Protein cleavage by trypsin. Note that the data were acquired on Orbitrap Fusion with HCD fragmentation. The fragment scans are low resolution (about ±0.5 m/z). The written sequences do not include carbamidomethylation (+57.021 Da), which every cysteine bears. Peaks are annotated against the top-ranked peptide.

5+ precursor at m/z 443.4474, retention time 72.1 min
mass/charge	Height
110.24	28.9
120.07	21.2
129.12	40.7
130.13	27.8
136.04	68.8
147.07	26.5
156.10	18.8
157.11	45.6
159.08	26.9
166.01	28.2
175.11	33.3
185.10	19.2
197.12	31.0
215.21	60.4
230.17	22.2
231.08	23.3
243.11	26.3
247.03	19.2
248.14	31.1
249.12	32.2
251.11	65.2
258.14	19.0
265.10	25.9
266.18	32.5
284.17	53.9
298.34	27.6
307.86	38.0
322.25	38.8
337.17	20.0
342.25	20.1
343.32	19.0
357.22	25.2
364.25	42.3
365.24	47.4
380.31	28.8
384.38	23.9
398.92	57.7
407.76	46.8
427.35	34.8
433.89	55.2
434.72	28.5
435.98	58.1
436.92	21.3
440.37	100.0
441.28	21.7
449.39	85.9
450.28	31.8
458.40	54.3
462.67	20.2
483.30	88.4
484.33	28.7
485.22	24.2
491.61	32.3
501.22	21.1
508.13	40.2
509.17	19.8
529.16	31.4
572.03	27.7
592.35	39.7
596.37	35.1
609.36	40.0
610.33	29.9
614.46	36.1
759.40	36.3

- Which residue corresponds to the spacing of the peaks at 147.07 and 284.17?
  The distance between the peaks is 137.10, which fits the residue mass of histidine (H), 137.06.

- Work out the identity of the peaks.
  110.24: H immonium, 129.12: y1-H2O, 136.04: Y immonium, 147.07: y1, 251.11: b2, 266.18: y2-H2O, 284.17: y2, 307.86: b5 2+, 357.22: b6 2+, 364.25: b3, 380.31: y6 2+, 407.76: b7 2+, 433.89: y11 3+, 458.40: b8 2+, 483.30: y4, 484.33: y4 isotope, 501.22: y13 3+ or y8 2+, 596.37: y5, 614.46: b5, 759.40: y6

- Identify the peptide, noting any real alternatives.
  IHILHVTTPAELEYIAQHK - 0.99

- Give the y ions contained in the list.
  y1, y2, y4, y5, y6 and y11.